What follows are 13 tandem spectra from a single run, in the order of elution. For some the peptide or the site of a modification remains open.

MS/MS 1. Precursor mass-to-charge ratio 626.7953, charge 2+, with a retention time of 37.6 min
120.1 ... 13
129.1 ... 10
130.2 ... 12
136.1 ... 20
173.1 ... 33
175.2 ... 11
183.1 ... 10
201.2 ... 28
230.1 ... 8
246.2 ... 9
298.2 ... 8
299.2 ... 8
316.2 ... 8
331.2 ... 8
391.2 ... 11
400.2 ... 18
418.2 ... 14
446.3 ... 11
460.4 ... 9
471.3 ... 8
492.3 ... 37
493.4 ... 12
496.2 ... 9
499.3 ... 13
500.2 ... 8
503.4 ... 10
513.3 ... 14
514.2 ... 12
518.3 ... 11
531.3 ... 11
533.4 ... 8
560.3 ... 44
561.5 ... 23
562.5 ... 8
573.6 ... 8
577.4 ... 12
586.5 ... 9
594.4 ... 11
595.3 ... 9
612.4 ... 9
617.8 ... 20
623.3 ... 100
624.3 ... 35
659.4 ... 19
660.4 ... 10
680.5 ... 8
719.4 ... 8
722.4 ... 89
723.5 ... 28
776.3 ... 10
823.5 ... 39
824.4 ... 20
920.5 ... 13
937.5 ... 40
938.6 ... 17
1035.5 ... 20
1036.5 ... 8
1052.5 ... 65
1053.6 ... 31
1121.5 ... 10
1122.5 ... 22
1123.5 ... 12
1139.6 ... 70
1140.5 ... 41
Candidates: {"ISDNTVMTTS[Formyl]R": "55%", "ISDNTVMTT[Formyl]SR": "30%", "something else": "15%"}
Labelled peaks (best match): 623.3 is y5, 722.4 is y6, 1139.6 is y10, 1052.5 is y9, 1140.5 is y10 isotope, 937.5 is y8, 823.5 is y7, 492.3 is y4, 624.3 is y5 isotope, 173.1 is a2, 1053.6 is y9 isotope, 723.5 is y6 isotope, 201.2 is b2, 1122.5 is y10-17, 1035.5 is y9-17, 617.8 is precursor-18^2, 824.4 is y7 isotope, 938.6 is y8 isotope, 513.3 is b5-18, 920.5 is y8-17, 1123.5 is y10-17 isotope, 493.4 is y4 isotope, 175.2 is y1, 391.2 is y3, 531.3 is b5, 183.1 is b2-18, 1121.5 is y10-18, 612.4 is b6-18, 298.2 is b3-18, 316.2 is b3, 1036.5 is y9-17 isotope

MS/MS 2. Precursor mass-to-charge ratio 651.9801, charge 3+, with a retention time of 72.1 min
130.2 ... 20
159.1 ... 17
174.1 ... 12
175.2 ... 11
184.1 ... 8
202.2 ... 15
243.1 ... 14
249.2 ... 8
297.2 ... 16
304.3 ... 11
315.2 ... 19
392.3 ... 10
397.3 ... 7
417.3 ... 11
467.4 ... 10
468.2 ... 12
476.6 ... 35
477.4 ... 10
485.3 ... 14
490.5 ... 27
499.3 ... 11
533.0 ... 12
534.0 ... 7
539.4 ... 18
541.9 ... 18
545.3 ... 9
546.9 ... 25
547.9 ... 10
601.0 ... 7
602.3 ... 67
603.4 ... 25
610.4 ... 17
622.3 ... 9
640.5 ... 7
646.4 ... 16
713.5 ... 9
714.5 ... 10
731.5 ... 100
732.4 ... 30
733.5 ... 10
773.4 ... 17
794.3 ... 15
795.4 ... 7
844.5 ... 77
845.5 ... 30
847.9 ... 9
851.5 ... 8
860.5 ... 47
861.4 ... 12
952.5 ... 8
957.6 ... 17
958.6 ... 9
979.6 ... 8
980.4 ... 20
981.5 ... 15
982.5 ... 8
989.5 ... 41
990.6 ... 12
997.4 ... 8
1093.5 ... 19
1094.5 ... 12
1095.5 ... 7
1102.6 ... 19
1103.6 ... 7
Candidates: {"QMNQHN[Deamidated]GWLLEGQIER": "75%", "QMN[Deamidated]QHNGWLLEGQIER": "15%"}
Labelled peaks (best match): 731.5 is y6, 844.5 is y7, 602.3 is y5, 732.4 is y6 isotope, 845.5 is y7 isotope, 603.4 is y5 isotope, 546.9 is b9-18^2, 159.1 is immonium W, 957.6 is y8, 646.4 is precursor-18^3, 794.3 is b7-17, 485.3 is b4-17 or y12^3, 243.1 is b2-17, 417.3 is y3, 499.3 is b8^2, 304.3 is y2, 714.5 is y6-17, 713.5 is y6-18, 622.3 is b5-17, 847.9 is y14^2, 958.6 is y8 isotope, 545.3 is y4, 997.4 is b8, 601.0 is y10^2, 795.4 is b7-17 isotope

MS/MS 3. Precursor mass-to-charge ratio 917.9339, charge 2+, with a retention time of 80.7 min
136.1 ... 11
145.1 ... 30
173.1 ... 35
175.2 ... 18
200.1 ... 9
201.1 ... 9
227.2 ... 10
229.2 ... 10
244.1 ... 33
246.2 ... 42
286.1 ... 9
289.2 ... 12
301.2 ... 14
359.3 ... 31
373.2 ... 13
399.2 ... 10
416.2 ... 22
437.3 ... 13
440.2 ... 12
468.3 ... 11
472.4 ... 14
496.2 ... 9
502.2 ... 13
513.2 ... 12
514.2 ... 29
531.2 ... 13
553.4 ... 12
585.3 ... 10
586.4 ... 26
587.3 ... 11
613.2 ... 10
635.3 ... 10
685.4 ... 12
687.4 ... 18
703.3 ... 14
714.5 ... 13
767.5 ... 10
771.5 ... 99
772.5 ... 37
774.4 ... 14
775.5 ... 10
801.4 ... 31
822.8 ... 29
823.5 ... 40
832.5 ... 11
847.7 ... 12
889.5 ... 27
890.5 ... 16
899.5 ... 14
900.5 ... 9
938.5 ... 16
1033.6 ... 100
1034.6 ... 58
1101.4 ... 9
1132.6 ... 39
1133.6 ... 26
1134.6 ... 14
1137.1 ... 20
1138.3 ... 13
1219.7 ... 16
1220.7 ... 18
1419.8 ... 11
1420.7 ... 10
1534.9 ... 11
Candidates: {"TAQDN[Deamidated]GDVDFGQNLIAR": "99%"}
Labelled peaks: 1033.6 is y9, 771.5 is y7, 1034.6 is y9 isotope, 246.2 is y2, 1132.6 is y10, 772.5 is y7 isotope, 173.1 is b2, 359.3 is y3, 145.1 is a2, 514.2 is b5-17, 1133.6 is y10 isotope, 586.4 is y5, 416.2 is b4, 175.2 is y1, 301.2 is b3, 472.4 is y4, 703.3 is b7, 531.2 is b5, 714.5 is y6, 513.2 is b5-18, 685.4 is b7-18, 1419.8 is y13, 1534.9 is y14, 587.3 is y5 isotope, 229.2 is y2-17, 1420.7 is y13 isotope, 399.2 is b4-17

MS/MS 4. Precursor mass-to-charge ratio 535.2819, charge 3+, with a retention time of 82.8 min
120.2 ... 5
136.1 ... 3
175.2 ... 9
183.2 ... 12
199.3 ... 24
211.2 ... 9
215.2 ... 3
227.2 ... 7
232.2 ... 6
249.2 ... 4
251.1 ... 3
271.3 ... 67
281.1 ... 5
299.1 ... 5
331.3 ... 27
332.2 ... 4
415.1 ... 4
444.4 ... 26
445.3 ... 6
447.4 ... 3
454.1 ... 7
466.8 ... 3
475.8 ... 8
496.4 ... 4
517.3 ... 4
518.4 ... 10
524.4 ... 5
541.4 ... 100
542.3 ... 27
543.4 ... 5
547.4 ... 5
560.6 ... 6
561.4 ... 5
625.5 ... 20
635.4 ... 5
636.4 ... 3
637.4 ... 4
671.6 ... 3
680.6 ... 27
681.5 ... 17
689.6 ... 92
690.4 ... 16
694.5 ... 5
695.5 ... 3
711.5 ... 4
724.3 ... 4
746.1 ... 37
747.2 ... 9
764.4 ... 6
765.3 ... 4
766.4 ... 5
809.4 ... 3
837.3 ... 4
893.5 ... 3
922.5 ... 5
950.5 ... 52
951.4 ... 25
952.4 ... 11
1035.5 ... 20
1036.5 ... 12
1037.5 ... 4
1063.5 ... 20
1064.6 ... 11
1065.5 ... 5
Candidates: {"LLQEEEEGLPLVGR + a sodium ion in place of a proton (+21.982 Da) (site open)": "90%"}
Labelled peaks: 541.4 is y5, 689.6 is y12^2, 271.3 is y5^2, 950.5 is b8, 746.1 is y13^2, 331.3 is y3, 542.3 is y5 isotope, 444.4 is y4, 951.4 is b8 isotope, 199.3 is a2, 1063.5 is b9, 625.5 is y11^2, 1064.6 is b9 isotope, 175.2 is y1, 475.8 is b8^2, 227.2 is b2, 232.2 is y2, 764.4 is b6, 445.3 is y4 isotope, 524.4 is y5-17, 694.5 is y7-17, 711.5 is y7, 496.4 is y9^2, 447.4 is b7^2, 215.2 is y2-17, 893.5 is b7, 466.8 is b8-18^2, 695.5 is y7-17 isotope

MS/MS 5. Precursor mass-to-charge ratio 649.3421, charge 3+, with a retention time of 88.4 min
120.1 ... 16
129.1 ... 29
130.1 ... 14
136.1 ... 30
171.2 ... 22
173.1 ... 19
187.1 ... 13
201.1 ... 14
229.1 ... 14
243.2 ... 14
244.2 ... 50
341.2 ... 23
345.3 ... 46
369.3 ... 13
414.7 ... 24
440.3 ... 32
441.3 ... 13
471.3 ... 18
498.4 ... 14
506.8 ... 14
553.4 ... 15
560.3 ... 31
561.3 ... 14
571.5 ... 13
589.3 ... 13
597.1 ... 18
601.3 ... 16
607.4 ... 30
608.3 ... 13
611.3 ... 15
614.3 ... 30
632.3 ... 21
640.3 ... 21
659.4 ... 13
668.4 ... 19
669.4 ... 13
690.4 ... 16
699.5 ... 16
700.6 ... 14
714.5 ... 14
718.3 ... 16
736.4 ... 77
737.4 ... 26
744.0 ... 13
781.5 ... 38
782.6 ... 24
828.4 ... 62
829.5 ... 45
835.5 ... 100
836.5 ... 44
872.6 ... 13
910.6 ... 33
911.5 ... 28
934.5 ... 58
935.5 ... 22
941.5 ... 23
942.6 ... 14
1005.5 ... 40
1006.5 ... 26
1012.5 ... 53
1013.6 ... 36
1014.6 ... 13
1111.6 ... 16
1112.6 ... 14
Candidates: {"VKDDLQELAVVES[Formyl]FPTK": "85%", "something else": "15%"}
Labelled peaks: 835.5 is y7, 736.4 is y6, 828.4 is b7, 934.5 is y8, 1012.5 is b9, 345.3 is y3, 836.5 is y7 isotope, 1005.5 is y9, 1013.6 is b9 isotope, 440.3 is b4-18, 560.3 is y10^2, 607.4 is y5, 129.1 is y1-18, 1006.5 is y9 isotope, 737.4 is y6 isotope, 414.7 is b7^2, 941.5 is b8, 935.5 is y8 isotope, 173.1 is y3^2, 471.3 is b8^2, 718.3 is y6-18, 120.1 is immonium F, 699.5 is b6, 1111.6 is b10, 553.4 is b5-18, 942.6 is b8 isotope, 506.8 is b9^2, 441.3 is b4-18 isotope, 608.3 is y5 isotope

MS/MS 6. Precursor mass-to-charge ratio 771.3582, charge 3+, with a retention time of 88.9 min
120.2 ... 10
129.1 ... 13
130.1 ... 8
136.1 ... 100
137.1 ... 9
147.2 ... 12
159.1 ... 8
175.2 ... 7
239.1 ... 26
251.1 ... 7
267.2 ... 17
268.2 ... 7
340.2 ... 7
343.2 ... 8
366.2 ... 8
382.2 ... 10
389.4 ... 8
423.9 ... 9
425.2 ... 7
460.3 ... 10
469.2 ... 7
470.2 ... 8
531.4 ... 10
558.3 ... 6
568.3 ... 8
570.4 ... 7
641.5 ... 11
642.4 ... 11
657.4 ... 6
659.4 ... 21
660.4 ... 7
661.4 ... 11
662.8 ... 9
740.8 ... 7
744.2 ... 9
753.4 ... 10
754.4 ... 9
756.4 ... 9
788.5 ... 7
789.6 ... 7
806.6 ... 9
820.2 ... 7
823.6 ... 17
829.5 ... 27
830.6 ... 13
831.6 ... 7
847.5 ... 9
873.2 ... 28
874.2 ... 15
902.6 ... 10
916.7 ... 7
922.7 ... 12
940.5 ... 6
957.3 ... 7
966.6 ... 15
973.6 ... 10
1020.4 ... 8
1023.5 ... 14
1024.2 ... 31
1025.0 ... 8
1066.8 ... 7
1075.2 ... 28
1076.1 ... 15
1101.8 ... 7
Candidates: {"YCDSVVCHIN[+0.9840]GYQGIQAALEK": "85%", "something else": "15%"}
Labelled peaks: 136.1 is immonium Y, 1075.2 is y20^2, 873.2 is y16^2, 829.5 is y8, 239.1 is a2, 659.4 is y6, 823.6 is y15^2, 267.2 is b2, 1023.5 is y19^2, 129.1 is y1-18, 830.6 is y8 isotope, 922.7 is y17^2, 147.2 is y1, 641.5 is y6-18, 531.4 is y5, 382.2 is b3, 460.3 is y4, 1020.4 is b9, 389.4 is y3, 660.4 is y6 isotope, 469.2 is b4, 940.5 is y9-17

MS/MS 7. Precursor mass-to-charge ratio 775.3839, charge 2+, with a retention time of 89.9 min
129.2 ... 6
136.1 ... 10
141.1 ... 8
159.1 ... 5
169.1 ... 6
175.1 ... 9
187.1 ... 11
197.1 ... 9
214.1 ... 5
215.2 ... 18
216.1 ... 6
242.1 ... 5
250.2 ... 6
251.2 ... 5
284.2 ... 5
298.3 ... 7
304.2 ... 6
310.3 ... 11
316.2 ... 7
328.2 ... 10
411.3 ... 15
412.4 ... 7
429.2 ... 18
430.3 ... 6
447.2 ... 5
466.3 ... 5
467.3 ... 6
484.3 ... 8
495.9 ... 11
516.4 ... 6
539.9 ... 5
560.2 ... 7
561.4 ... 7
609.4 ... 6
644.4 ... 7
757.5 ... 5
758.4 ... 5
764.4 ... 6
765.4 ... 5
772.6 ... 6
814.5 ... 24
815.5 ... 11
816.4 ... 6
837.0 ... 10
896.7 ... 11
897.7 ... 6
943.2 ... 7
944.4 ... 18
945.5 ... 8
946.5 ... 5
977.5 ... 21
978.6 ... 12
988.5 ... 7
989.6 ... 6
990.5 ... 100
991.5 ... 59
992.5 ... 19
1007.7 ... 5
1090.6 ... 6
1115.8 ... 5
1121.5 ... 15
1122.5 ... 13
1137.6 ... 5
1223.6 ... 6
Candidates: {"LTLTMPETMS[Formyl]IER": "55%", "LTLTMPET[Formyl]MSIER": "30%"}
Labelled peaks (best match): 990.5 is y8, 991.5 is y8 isotope, 429.2 is b4, 215.2 is b2, 411.3 is b4-18, 1121.5 is y9, 1122.5 is y9 isotope, 187.1 is a2, 495.9 is y8^2, 310.3 is b3-18, 328.2 is b3, 175.1 is y1, 197.1 is b2-18, 561.4 is y9^2, 560.2 is b5, 304.2 is y2, 764.4 is y6, 430.3 is b4 isotope, 447.2 is y7^2

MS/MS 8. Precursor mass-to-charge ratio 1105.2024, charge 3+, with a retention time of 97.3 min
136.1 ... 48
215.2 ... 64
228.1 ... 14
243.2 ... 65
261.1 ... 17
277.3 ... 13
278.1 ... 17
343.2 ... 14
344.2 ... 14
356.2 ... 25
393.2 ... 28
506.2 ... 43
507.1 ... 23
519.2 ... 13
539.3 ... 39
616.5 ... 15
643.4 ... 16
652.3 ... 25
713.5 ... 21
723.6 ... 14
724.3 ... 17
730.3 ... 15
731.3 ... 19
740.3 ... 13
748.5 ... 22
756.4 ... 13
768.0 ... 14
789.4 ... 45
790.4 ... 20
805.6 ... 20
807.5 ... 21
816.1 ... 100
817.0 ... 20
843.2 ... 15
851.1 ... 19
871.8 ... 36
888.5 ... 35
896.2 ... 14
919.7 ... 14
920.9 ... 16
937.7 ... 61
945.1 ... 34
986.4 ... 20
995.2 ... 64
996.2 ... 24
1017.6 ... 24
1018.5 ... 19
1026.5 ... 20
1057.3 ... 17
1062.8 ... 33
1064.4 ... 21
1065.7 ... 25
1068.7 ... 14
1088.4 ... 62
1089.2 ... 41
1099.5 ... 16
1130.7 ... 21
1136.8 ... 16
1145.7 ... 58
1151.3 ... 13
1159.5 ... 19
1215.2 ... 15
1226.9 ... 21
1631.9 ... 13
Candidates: {"EILYNDIYNWDNEPSTN[Deamidated]TLEVHIHNLR": "80%", "EILYNDIYNWDNEPSTNTLEVHIHNLR isolated at M+1": "10%"}
Labelled peaks (best match): 816.1 is y14^2, 243.2 is b2, 215.2 is a2, 995.2 is y17^2, 1088.4 is y18^2, 937.7 is y16^2, 1145.7 is y19^2, 136.1 is immonium Y, 789.4 is y6, 539.3 is y4, 888.5 is y7, 652.3 is y5, 356.2 is b3, 1017.6 is y8, 748.5 is b6, 1130.7 is y9, 1226.9 is y20^2, 807.5 is y14-18^2, 790.4 is y6 isotope, 731.3 is b6-17, 1018.5 is y8 isotope, 1099.5 is precursor-18^3, 730.3 is b6-18, 616.5 is y10^2, 768.0 is y13^2, 1631.9 is y14, 519.2 is b4

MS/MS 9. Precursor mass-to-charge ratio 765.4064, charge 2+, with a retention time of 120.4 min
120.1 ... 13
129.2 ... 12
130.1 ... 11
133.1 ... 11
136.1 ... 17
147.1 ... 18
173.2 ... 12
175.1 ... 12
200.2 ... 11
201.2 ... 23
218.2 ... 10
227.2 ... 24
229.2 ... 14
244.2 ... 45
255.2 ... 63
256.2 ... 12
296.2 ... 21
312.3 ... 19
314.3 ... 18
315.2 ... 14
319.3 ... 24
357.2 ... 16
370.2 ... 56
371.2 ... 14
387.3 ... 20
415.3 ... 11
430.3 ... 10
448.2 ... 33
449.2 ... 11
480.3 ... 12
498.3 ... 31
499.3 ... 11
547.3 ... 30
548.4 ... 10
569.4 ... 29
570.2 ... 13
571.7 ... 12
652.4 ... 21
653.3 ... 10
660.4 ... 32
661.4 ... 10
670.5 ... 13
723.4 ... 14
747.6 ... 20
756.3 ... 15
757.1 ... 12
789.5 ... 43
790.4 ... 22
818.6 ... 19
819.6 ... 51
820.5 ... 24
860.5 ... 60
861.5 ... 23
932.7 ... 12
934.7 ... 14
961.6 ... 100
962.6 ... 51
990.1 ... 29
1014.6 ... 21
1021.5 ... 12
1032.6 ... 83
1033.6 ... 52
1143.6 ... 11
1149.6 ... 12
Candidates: {"[Formyl]-LIDQATAEIVETAK": "85%", "something else": "15%"}
Labelled peaks: 961.6 is y9, 1032.6 is y10, 255.2 is b2, 860.5 is y8, 370.2 is b3, 1033.6 is y10 isotope, 962.6 is y9 isotope, 789.5 is y7, 448.2 is y4, 660.4 is y6, 498.3 is b4, 547.3 is y5, 569.4 is b5, 227.2 is a2, 319.3 is y3, 201.2 is y2-17, 861.5 is y8 isotope, 790.4 is y7 isotope, 652.4 is b6-18, 1014.6 is y10-18, 147.1 is y1, 723.4 is b7-18, 371.2 is b3 isotope, 670.5 is b6, 570.2 is b5 isotope, 129.2 is y1-18, 480.3 is b4-18, 200.2 is y2-18, 449.2 is y4 isotope, 499.3 is b4 isotope, 1143.6 is y11-17, 430.3 is y4-18, 548.4 is y5 isotope, 661.4 is y6 isotope, 218.2 is y2

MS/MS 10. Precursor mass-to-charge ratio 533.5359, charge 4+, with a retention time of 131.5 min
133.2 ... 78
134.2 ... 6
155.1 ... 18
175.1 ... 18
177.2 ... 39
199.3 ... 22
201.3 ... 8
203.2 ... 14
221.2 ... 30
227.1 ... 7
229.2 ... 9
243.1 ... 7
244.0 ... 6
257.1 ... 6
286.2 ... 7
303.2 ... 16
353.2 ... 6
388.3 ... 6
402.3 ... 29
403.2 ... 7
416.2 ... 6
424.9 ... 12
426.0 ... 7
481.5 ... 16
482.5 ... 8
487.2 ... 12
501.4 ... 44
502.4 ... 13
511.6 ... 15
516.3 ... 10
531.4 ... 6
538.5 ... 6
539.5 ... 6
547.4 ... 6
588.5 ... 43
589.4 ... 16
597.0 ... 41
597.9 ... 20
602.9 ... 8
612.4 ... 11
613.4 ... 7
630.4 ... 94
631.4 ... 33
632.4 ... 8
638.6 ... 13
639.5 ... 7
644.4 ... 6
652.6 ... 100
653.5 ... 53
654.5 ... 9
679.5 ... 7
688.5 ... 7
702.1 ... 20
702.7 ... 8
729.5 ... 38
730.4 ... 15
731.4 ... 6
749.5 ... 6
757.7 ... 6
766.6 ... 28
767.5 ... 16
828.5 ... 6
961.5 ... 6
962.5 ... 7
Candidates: unassigned

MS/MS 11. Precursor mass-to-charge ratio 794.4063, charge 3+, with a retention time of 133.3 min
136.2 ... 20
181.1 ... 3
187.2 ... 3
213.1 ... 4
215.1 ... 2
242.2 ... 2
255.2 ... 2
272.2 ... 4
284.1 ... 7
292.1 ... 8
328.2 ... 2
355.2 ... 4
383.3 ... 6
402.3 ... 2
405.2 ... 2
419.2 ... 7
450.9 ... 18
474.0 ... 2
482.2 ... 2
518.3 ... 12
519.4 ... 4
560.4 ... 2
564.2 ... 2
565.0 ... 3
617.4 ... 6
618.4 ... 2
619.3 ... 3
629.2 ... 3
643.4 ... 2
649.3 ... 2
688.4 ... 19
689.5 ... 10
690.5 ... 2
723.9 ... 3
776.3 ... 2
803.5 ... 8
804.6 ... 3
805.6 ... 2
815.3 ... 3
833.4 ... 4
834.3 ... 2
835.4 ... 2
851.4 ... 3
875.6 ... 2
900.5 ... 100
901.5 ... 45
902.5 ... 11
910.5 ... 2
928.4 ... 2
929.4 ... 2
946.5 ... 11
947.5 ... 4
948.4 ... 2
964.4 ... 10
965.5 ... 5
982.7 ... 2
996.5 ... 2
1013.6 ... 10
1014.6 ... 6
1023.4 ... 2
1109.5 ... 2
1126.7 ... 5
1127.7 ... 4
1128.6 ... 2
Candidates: {"LTMSTDN[Deamidated]SIYQLLPDAVVFPR": "90%"}
Labelled peaks: 900.5 is y8, 901.5 is y8 isotope, 136.2 is immonium Y, 688.4 is y6, 450.9 is y8^2, 518.3 is y4, 946.5 is b9-18, 689.5 is y6 isotope, 1013.6 is y9, 964.4 is b9, 803.5 is y7, 419.2 is y3, 617.4 is y5, 1014.6 is y9 isotope, 965.5 is b9 isotope, 1126.7 is y10, 833.4 is b8-18, 1127.7 is y10 isotope, 272.2 is y2, 519.4 is y4 isotope, 851.4 is b8, 187.2 is a2, 804.6 is y7 isotope, 618.4 is y5 isotope, 215.1 is b2, 649.3 is b6, 1109.5 is b10-18, 405.2 is a4, 328.2 is b3-18

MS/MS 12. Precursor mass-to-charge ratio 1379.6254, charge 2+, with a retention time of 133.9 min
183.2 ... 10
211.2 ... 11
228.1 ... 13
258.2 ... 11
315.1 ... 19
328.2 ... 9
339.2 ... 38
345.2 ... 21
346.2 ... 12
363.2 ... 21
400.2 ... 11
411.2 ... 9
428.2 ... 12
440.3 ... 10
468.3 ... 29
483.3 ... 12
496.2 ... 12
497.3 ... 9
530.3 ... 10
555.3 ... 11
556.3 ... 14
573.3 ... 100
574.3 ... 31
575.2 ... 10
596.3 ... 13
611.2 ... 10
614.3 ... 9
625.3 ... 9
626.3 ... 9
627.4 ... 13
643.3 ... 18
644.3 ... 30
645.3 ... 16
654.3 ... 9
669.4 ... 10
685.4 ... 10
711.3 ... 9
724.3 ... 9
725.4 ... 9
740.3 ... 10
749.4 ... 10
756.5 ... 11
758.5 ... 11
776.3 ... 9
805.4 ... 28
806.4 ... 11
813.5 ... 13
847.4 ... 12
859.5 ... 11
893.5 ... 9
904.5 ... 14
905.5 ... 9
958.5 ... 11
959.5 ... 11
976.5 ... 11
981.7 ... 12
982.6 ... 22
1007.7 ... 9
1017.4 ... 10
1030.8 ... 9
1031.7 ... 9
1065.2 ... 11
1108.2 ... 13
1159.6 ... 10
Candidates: {"AENISVAQYCQMAN[+0.9840]YLAENAPLQES": "50%", "AENISVAQYCQMANYLAENAPLQES isolated at M+1": "35%", "something else": "15%"}
Labelled peaks (best match): 573.3 is y5, 574.3 is y5 isotope, 644.3 is y6, 345.2 is y3-18, 363.2 is y3, 315.1 is b3, 645.3 is y6 isotope, 556.3 is y5-17, 627.4 is y6-17, 813.5 is b8, 596.3 is b6-18, 428.2 is b4, 976.5 is b9, 555.3 is y5-18, 758.5 is y7, 958.5 is b9-18 or y9, 400.2 is a4, 183.2 is b2-18, 685.4 is b7, 740.3 is y7-18, 626.3 is y6-18, 411.2 is b4-17, 614.3 is b6

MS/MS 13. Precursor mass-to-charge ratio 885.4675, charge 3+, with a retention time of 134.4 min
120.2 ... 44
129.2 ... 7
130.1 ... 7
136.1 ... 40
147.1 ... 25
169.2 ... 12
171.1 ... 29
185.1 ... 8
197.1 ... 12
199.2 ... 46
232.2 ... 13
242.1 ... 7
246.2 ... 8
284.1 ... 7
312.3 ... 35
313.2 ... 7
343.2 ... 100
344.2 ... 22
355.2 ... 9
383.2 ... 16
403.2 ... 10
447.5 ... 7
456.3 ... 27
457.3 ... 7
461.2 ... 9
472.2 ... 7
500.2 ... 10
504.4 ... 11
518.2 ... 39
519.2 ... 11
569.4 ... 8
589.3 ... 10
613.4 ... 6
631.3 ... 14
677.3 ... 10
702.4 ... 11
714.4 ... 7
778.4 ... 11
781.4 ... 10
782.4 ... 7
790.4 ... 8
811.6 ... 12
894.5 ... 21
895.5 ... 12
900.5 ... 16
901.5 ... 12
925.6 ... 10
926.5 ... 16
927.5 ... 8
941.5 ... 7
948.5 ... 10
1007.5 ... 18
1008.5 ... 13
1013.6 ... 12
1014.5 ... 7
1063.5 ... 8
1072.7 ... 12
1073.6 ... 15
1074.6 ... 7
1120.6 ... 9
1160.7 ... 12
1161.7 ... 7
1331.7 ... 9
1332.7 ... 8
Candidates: {"VVIAPSFADIFYGNSFN[Deamidated]NQLLPVK": "90%"}
Labelled peaks: 343.2 is y3, 199.2 is b2, 120.2 is immonium F, 136.1 is immonium Y, 312.3 is b3, 171.1 is a2, 456.3 is y4, 147.1 is y1, 926.5 is y8, 383.2 is b4, 900.5 is b9, 1073.6 is y9, 811.6 is y7, 1160.7 is y10 or b11, 1013.6 is b10, 1331.7 is y12, 569.4 is y5, 927.5 is y8 isotope, 1332.7 is y12 isotope, 246.2 is y2, 457.3 is y4 isotope, 1074.6 is y9 isotope, 1014.5 is b10 isotope, 129.2 is y1-18, 714.4 is b7

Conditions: Proteins were cut into peptides with trypsin. The measurements used Orbitrap Fusion as the mass spectrometer and HCD for fragmentation. Fragment tolerance: 0.5 m/z.